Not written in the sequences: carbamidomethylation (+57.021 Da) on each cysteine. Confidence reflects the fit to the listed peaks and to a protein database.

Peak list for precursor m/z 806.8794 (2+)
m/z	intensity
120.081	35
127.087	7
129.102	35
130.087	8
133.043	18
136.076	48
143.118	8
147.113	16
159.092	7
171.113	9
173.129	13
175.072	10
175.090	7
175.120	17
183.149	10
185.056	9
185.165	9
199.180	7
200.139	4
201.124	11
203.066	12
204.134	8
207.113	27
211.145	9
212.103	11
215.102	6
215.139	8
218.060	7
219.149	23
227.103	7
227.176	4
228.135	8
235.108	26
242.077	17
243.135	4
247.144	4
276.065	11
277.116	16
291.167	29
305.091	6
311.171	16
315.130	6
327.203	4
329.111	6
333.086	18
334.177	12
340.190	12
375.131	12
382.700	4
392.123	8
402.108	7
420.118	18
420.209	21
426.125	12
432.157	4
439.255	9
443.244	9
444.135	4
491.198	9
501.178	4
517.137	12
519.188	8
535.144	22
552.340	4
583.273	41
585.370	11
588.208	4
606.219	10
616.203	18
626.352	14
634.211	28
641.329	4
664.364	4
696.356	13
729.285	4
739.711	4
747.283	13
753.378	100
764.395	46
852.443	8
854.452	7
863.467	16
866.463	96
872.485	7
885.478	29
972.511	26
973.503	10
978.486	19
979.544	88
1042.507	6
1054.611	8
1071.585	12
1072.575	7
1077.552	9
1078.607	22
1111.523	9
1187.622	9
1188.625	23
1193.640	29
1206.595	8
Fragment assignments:
y1: 147.113
y3: 291.167
y4: 420.209
y5: 583.273
y6: 696.356
y7: 753.378
y8: 866.463
y9: 979.544
y10: 1078.607
y11: 1193.640
b2: 203.066
b4: 420.118
b5: 535.144
b6: 634.211
y1-H2O: 129.102
y1-NH3: 130.087
b2-H2O: 185.056
b3-H2O: 242.077
b4-H2O: 402.108
b5-H2O: 517.137
b6-H2O: 616.203
b7-H2O: 729.285
a2: 175.072
a4: 392.123
a6: 606.219
int. IG-CO: 143.118
int. IG: 171.113
int. II-CO: 199.180
int. DV: 215.102
int. GC: 218.060
int. II: 227.176
int. CD: 276.065
int. SGC: 305.091
int. GCD: 333.086
int. GLY: 334.177
int. CDV: 375.131
int. GCDV: 432.157
imm C(cam): 133.043
imm Y: 136.076
Sequences that fit:
1. DSGCDVIIGLYEGSK	almost certain, 99%
Modified residues: only the fixed ones; Elemental formula: C68H109N17O26S; Calculated mass: 1611.7450 Da; Share of listed intensity explained: 55%; Cleavages seen: 11 of 14; Stretches of unproven order: D1-S2, G3-C4, G13-S14

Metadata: Enzyme used for proteolysis: trypsin.